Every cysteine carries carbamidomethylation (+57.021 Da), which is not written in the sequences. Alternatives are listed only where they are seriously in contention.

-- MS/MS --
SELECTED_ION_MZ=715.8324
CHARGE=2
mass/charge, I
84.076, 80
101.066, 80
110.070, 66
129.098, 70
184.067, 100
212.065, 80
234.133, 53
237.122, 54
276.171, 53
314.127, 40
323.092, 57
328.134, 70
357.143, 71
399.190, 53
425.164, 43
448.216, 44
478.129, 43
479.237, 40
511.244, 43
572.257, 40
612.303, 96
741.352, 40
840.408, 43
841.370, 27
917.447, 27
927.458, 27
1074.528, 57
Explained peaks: b2-NH3+ 212.065 | y4+ 511.244 | y5+ 612.303 | y6+ 741.352 | y7+ 840.408 | y8+ 927.458 | y9+ 1074.528
Possible sequences:
1. NNQFSVETYNSK (0.99)
Calculated mass: 1429.6474 Da | Mass error: +2.0 ppm | Intensity explained: 26% | Protein match: Cytochrome c biogenesis protein ResB (resB, P35161) | Protein positions: 262-273 | Neutral mass: 1429.650 Da | Residues the ladder does not order: N1-Q3, Y9-K12

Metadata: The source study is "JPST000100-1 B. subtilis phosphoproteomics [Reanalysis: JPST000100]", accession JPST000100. Taxonomy: Bacillus subtilis. Bacterial protein digestion, phosphopeptide enrichment, LC-MS/MS on a TripleTOF 5600. Experimental condition: extract: phosphopeptide enrichment. The proteins underwent trypsin digestion. Which instrument? TripleTOF 5600.